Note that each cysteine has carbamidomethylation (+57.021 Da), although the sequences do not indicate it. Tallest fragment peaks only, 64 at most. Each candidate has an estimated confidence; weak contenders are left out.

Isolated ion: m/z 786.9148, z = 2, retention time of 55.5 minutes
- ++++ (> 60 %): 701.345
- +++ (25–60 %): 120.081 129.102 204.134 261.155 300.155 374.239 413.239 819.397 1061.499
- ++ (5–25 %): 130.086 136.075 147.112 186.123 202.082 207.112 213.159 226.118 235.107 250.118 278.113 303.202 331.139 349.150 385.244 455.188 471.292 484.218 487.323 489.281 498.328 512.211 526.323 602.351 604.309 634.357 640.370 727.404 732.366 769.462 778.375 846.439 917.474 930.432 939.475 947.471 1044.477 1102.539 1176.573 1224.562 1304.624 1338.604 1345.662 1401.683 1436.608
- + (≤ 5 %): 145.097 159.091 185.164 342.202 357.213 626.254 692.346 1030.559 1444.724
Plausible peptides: {"KVAEDIAPDYPNLK": 0.98}
Chemical formula: C71H113N17O23; Monoisotopic mass: 1571.8195 Da; Mass error: -2.8 ppm; Matched intensity: 22%; Protein match: Peptide deformylase (def, A0A412XPQ1); Location: 15-28; Taxon: Bacteroides intestinalis; Observed mass: 1571.815 Da
Ion assignments: y1-H2O = 129.102, y1-NH3 = 130.086, immonium Y = 136.075, y1 = 147.112, y3-NH3 = 357.213, y3 = 374.239, y4 = 471.292, y5 = 634.357, b7 = 727.404, y6-NH3 = 732.366, y7 = 846.439, y8 = 917.474, b9 = 939.475, y9 = 1030.559, b10 = 1102.539, y12 = 1345.662, y13 = 1444.724

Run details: Digest: trypsin. Recorded with HCD fragmentation (instrument: Orbitrap Exploris 480).